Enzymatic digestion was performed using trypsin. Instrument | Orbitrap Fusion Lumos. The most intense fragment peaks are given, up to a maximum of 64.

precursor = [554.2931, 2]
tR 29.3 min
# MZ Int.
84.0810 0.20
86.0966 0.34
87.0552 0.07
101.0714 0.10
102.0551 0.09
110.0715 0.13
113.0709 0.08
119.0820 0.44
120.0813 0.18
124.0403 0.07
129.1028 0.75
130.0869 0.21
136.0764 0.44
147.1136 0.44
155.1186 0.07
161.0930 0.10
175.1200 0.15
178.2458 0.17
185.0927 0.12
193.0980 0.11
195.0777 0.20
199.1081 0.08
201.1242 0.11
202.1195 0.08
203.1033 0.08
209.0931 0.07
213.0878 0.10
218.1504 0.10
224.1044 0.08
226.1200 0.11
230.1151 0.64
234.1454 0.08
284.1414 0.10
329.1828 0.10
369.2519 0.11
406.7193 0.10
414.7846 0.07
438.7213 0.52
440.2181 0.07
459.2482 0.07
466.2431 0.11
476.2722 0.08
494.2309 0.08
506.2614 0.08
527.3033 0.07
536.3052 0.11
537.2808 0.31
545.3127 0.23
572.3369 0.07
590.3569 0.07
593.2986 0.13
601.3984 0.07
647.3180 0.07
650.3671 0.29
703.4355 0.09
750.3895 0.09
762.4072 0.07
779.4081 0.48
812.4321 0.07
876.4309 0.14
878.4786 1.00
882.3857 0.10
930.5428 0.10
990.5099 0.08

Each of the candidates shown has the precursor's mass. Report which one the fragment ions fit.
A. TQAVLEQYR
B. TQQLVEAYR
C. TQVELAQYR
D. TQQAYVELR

The answer is C. b and y ion matches: 4 for A, 3 for B, 8 for C and 3 for D.

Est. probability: 0.99
Annotation:
86.10,immonium L/I
101.07,immonium Q
102.06,immonium E
136.08,immonium Y
175.12,y(1)
202.12,a(2)
213.09,b(2)-NH3
230.12,b(2)
329.18,b(3)
440.22,b(4)-H2O
466.24,y(3)
537.28,y(4)
650.37,y(5)
779.41,y(6)
878.48,y(7)